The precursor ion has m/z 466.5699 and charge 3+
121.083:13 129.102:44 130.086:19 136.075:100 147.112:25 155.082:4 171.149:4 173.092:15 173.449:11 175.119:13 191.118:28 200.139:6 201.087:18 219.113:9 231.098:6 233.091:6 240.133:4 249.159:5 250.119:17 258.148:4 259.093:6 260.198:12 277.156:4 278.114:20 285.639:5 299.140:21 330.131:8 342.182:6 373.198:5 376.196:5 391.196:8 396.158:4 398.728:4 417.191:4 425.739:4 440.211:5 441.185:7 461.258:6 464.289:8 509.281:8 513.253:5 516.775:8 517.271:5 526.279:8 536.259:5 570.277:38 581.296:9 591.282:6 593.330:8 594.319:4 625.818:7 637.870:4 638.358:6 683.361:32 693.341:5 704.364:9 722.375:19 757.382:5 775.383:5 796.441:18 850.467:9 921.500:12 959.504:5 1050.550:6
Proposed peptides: {"FAEEAKEEGFLK": "secure, 99%"}
Chemical formula: C64H96N14O21
Theoretical neutral mass: 1396.6874 Da
Precursor error: +0.3 ppm
Matched intensity: 35%
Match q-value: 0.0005
Observed mass: 1396.688 Da
Order not fixed by the main ion series: G9-F10
Peak identities: 129.10 -> y1-H2O, 130.09 -> y1-NH3, 147.11 -> y1, 191.12 -> a2, 219.11 -> b2, 260.20 -> y2, 330.13 -> internal AEE, 425.74 -> y7++, 461.26 -> y8++, 464.29 -> y4, 516.78 -> y9-H2O++, 517.27 -> y9-NH3++, 581.30 -> y10-H2O++, 593.33 -> y5, 625.82 -> y11++, 704.36 -> y6-H2O, 722.38 -> y6, 850.47 -> y7, 921.50 -> y8, 1050.55 -> y9
Probably co-isolated: YYNYLIGHNSR, charge 3, m/z 467.23; its peaks: 175.12 -> y1, 376.20 -> y3, 513.25 -> y4, 570.28 -> y5, 683.36 -> y6, 796.44 -> y7, 959.50 -> y8

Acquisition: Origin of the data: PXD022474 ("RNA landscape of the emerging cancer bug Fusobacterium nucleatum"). The sample was obtained from Fusobacterium nucleatum subsp. nucleatum ATCC 23726. The sample: strain: ATCC 23726. Proteins were proteolysed with trypsin. Mass spectrometer Orbitrap Fusion, fragmentation HCD.